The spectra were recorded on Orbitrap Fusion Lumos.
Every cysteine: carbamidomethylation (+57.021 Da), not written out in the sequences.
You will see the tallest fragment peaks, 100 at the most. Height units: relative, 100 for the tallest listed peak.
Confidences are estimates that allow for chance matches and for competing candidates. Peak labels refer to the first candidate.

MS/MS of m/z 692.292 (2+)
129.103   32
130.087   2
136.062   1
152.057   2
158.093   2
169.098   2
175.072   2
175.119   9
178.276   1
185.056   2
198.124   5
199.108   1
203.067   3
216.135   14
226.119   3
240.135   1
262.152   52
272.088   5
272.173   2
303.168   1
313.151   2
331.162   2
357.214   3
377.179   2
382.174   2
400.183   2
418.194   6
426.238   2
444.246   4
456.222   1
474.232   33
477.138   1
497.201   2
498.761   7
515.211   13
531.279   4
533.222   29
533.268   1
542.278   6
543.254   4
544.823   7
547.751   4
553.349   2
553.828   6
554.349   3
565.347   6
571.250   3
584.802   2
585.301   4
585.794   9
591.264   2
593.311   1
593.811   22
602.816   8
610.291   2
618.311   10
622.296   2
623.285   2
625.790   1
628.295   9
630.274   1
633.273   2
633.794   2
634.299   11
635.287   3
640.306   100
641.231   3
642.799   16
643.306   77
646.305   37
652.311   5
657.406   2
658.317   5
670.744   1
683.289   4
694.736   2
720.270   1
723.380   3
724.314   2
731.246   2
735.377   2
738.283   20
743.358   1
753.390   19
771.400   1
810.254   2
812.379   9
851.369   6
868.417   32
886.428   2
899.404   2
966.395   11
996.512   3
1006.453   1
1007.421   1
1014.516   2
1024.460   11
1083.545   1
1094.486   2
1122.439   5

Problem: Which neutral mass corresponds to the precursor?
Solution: With 1.00728 as the proton mass, (m/z − 1.00728) × 2 = 1382.569 Da.

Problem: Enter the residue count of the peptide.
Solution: It contains 12 residues.

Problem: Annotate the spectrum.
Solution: y1-NH3+ at 158.09, a2+ at 175.07, y1+ at 175.12, b2-H2O+ at 185.06, int SK-H2O at 198.12, b2+ at 203.07, int SK at 216.14, y2+ at 262.15, b3-H2O+ at 272.09, int SSK at 303.17, int SKD-H2O at 313.15, int SKD at 331.16, int KDL at 357.21, y3+ at 377.18, b4-H2O+ at 400.18, b4+ at 418.19, int SKDL at 444.25, y4-H2O+ at 456.22, y4+ at 474.23, int PS[Phospho]PD at 477.14, y9-H3PO4++ at 498.76, b5-H2O+ at 515.21, b5+ at 533.22, y10-H3PO4++ at 542.28, y5-H3PO4+ at 543.25, y9++ at 547.75, y11-H3PO4++ at 585.79, y10++ at 591.26, a6+ at 618.31, b6-H2O+ at 628.30, y6-H3PO4+ at 640.31, y5+ at 641.23, precursor-H3PO4++ at 643.31, b6+ at 646.31, precursor-H2O++ at 683.29, y6-H2O+ at 720.27, y6+ at 738.28, b7+ at 743.36, y7-H3PO4+ at 753.39, b8-H3PO4+ at 812.38, y7+ at 851.37, y8-H3PO4+ at 868.42, y8+ at 966.40, y9-H3PO4+ at 996.51, b10-H3PO4+ at 1024.46, y10-H3PO4+ at 1083.55, y9+ at 1094.49, b10+ at 1122.44

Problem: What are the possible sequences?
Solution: DSSKDLPS[Phospho]PDSR - 99%